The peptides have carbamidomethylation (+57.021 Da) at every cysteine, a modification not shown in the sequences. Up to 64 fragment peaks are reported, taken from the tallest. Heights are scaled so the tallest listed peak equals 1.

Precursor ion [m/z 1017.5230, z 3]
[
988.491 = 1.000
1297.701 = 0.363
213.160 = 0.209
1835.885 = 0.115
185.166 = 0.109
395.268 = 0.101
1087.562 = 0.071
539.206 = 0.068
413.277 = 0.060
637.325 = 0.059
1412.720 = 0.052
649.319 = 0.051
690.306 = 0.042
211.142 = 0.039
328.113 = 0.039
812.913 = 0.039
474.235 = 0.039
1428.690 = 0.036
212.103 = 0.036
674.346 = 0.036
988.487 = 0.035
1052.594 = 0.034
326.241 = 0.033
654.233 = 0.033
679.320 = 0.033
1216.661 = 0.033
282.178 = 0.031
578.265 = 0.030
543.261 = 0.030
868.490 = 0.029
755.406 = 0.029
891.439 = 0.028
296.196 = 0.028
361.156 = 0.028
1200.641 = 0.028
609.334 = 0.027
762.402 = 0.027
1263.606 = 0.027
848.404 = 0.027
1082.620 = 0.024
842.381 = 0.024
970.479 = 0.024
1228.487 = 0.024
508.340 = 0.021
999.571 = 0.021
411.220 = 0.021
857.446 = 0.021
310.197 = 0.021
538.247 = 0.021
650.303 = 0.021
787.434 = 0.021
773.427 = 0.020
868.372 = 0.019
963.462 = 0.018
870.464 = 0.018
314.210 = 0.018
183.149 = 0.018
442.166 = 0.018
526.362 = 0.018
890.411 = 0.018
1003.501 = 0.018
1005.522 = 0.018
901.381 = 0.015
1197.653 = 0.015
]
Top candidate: VLLSICSLLTDPNPDDPLVPEIAHMYK [99%]
PTMs: only the fixed ones; Chemical formula: C137H220N32O42S2; Calculated monoisotopic mass: 3049.5504 Da; Mass error: -1.1 ppm; Matched intensity: 78%; Cleavages seen: 16 of 26; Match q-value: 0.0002; Precursor neutral mass: 3049.547 Da
Matched peaks:
183.149,PL-CO internal
185.166,a2
211.142,PL internal
212.103,PN internal
213.160,b2
296.196,LLS-H2O internal
314.210,LLS internal
326.241,b3
328.113,PDD internal
361.156,SIC internal
395.268,b4-H2O
413.277,b4
474.235,LSIC internal
508.340,b5-H2O
526.362,b5
539.206,PNPDD internal
578.265,y4
649.319,y5
679.320,PEIAHM internal
755.406,b7-H2O
762.402,y6
773.427,b7
812.913,y14^2
868.490,b8-H2O
891.439,y7
970.479,y8-H2O
988.491,y8
1082.620,b10-H2O
1087.562,y9
1197.653,b11-H2O
1200.641,y10
1297.701,y11
1412.720,y12
1835.885,y16

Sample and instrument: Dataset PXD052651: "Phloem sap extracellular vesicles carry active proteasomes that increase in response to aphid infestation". The origin of the sample is Cucumis melo var. momordica. Protein cleavage by trypsin. Run on TripleTOF 5600.